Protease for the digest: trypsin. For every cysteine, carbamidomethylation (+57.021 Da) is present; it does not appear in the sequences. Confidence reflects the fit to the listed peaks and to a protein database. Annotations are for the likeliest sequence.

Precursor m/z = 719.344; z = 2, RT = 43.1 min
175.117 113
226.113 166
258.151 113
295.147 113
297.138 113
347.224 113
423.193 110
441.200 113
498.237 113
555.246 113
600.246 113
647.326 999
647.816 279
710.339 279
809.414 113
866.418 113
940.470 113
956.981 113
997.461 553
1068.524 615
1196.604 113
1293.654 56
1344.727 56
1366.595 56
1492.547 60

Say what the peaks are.
175.117 y1 +R
809.414 y7
940.470 y8 +M
997.461 y9 +G
1068.524 y10 +A
1196.604 y11 +Q
1293.654 y12 +P
647.326 y12^2
441.200 b5
498.237 b6 +G
258.151 y2-H2O
423.193 b5-H2O
710.339 prec-H2O^2
600.246 int PQAGMD

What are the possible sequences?
GSPQAGMDLSFATR
Confidence: 99%

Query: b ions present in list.
b5 and b6.

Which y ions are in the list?
y1, y7, y8, y9, y10, y11 and y12.